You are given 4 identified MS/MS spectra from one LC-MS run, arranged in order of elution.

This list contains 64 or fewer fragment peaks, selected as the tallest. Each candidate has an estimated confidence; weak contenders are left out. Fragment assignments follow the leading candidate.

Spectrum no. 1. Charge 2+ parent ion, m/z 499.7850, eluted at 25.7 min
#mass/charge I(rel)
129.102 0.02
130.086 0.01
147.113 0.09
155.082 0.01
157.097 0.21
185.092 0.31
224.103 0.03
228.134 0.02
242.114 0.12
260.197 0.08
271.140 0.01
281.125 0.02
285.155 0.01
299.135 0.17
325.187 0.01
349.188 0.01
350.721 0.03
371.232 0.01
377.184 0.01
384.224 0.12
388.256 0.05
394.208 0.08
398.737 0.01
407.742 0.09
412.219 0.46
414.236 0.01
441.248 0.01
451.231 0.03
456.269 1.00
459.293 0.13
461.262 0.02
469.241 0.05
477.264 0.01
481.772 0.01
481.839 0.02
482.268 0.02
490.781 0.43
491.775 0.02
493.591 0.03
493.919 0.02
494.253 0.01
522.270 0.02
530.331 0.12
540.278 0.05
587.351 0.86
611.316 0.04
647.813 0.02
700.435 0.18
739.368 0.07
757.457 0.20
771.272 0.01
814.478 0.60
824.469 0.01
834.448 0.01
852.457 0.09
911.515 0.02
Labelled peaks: 147.113 y1 +K, 260.197 y2 +L, 388.256 y3 +Q, 459.293 y4 +A, 530.331 y5 +A, 587.351 y6 +G, 700.435 y7 +L, 350.721 y7++, 757.457 y8 +G, 814.478 y9 +G, 407.742 y9++, 456.269 y10++ +P, 185.092 b2 +SP, 242.114 b3 +G, 299.135 b4 +G, 412.219 b5 +L, 469.241 b6 +G, 540.278 b7 +A, 611.316 b8 +A, 739.368 b9 +Q, 852.457 b10 +L, 129.102 y1-H2O, 130.086 y1-NH3, 371.232 y3-NH3, 224.103 b3-H2O, 281.125 b4-H2O, 394.208 b5-H2O, 451.231 b6-H2O, 522.270 b7-H2O, 834.448 b10-H2O, 157.097 a2, 271.140 a4, 384.224 a5, 441.248 a6, 490.781 p-H2O++, 155.082 internal PG, 228.134 internal GGL, 285.155 internal GGLG, 325.187 internal PGGL
Top hit: SPGGLGAAQLK (high, 99%)
Cleavages seen: 10 of 10
Residues whose order the peaks leave open: none

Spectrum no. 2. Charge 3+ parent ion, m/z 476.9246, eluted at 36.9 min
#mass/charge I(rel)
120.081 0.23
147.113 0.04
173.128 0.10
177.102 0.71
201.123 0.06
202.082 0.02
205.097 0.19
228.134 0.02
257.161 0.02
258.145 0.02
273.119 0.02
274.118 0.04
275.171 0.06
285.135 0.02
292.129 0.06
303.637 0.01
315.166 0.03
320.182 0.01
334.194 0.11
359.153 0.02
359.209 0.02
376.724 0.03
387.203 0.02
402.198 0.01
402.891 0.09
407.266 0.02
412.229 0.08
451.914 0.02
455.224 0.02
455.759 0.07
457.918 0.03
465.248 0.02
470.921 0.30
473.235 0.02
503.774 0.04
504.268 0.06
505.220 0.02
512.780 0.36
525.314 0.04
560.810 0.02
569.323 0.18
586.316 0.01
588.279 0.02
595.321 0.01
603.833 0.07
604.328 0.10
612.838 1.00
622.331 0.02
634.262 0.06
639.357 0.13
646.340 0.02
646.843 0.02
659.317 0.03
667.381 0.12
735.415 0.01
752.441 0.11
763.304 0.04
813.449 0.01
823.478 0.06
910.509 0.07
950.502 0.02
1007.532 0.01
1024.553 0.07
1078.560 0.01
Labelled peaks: 147.113 y1 +K, 275.171 y2 +Q, 412.229 y3 +H, 525.314 y4 +I, 639.357 y5 +N, 320.182 y5++, 752.441 y6 +L, 376.724 y6++, 823.478 y7 +A, 910.509 y8 +S, 455.759 y8++, 1024.553 y9 +N, 512.780 y9++, 569.323 y10++ +L, 612.838 y11++ +S, 457.918 y12+++ +F, 205.097 b2 +GF, 292.129 b3 +S, 257.161 y2-H2O, 258.145 y2-NH3, 622.331 y5-NH3, 735.415 y6-NH3, 1007.532 y9-NH3, 503.774 y9-H2O++, 504.268 y9-NH3++, 560.810 y10-NH3++, 603.833 y11-H2O++, 604.328 y11-NH3++, 274.118 b3-H2O, 387.203 b4-H2O, 588.279 b6-H2O, 659.317 b7-H2O, 177.102 a2, 470.921 p-H2O+++, 173.128 internal SL-CO, 201.123 internal SL, 202.082 internal NS, 228.134 internal LN, 273.119 internal NSA, 315.166 internal SLN, 402.198 internal SLNS, 120.081 Imm-F
Top hit: GFSLNSALNIHQK (high, 99%)
Cleavages seen: 12 of 12
Residues whose order the peaks leave open: none

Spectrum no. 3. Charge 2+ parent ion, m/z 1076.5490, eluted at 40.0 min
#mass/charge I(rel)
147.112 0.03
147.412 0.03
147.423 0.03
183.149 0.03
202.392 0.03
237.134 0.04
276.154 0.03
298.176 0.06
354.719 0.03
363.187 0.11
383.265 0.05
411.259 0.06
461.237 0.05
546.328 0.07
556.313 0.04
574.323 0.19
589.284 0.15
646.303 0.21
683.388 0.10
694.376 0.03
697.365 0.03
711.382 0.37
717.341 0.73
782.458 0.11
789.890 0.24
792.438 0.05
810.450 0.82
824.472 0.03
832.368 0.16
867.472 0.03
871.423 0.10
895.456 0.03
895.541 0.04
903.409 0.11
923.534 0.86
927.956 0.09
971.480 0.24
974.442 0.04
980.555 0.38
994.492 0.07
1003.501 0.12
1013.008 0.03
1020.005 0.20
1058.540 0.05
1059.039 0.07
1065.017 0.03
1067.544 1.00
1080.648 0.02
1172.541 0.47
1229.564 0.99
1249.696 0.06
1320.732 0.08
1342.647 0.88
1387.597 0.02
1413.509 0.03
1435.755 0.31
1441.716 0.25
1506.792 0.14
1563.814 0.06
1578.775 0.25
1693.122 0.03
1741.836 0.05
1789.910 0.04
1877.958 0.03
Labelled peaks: 147.112 y1 +K, 276.154 y2 +E, 363.187 y3 +S, 589.284 y5 +PE, 646.303 y6 +G, 717.341 y7 +A, 832.368 y8 +D, 903.409 y9 +A, 974.442 y10 +A, 1172.541 y12 +PT, 1229.564 y13 +G, 1342.647 y14 +L, 1441.716 y15 +V, 1578.775 y16 +H, 789.890 y16++, 1741.836 y17 +Y, 871.423 y17++, 927.956 y18++ +L, 971.480 y19++ +S, 1020.005 y20++ +P, 298.176 b3 +LPS, 411.259 b4 +L, 574.323 b5 +Y, 711.382 b6 +H, 810.450 b7 +V, 923.534 b8 +L, 980.555 b9 +G, 1249.696 b12 +PTA, 1320.732 b13 +A, 1435.755 b14 +D, 1506.792 b15 +A, 1563.814 b16 +G, 1789.910 b18 +PE, 895.456 b18++, 1003.501 b20++ +SE, 556.313 b5-H2O, 792.438 b7-H2O, 994.492 b20-H2O++, 183.149 a2, 383.265 a4, 546.328 a5, 683.388 a6, 782.458 a7, 895.541 a8, 1067.544 p-H2O++, 237.134 internal HV, 461.237 internal PSLY, 697.365 internal PSLYHV
Top hit: LPSLYHVLGPTAADAGPESEK (high, 99%)
Cleavages seen: 18 of 20
Residues whose order the peaks leave open: P10-T11, P17-E18

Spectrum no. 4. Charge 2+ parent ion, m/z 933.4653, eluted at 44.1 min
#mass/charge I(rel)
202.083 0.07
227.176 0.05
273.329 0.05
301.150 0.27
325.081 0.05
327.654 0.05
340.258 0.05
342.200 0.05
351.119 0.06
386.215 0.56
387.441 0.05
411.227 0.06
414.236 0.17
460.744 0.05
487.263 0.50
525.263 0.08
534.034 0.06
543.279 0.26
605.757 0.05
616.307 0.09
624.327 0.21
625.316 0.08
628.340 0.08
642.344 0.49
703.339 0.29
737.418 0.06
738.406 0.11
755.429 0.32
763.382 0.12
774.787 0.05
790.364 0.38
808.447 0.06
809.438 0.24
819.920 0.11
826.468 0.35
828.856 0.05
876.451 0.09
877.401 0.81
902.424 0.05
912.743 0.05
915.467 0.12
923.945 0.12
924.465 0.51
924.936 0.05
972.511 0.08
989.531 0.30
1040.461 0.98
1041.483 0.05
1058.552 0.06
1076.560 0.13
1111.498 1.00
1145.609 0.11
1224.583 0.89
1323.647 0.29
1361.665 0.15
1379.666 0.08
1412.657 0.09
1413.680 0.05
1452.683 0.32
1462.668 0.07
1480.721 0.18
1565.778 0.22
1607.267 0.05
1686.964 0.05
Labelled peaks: 386.215 y3 +PNR, 487.263 y4 +T, 616.307 y5 +E, 703.339 y6 +S, 790.364 y7 +S, 877.401 y8 +S, 1040.461 y9 +Y, 1111.498 y10 +A, 1224.583 y11 +I, 1323.647 y12 +V, 1452.683 y13 +E, 1565.778 y14 +L, 876.451 y16++ +SV, 202.083 b2 +NS, 301.150 b3 +V, 414.236 b4 +L, 543.279 b5 +E, 642.344 b6 +V, 755.429 b7 +I, 826.468 b8 +A, 989.531 b9 +Y, 1076.560 b10 +S, 1379.666 b13 +SSE, 1480.721 b14 +T, 525.263 b5-H2O, 624.327 b6-H2O, 625.316 b6-NH3, 737.418 b7-H2O, 738.406 b7-NH3, 808.447 b8-H2O, 809.438 b8-NH3, 972.511 b9-NH3, 1058.552 b10-H2O, 1361.665 b13-H2O, 924.465 p-H2O++, 924.936 p-NH3++, 342.200 internal VLE
Top hit: NSVLEVIAYSSSETPNR (high, 99%)
Cleavages seen: 14 of 16
Residues whose order the peaks leave open: P15-R17

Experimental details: Experimental condition: run type: standard. Precursor fragmentation: HCD. Material: synthetic peptides.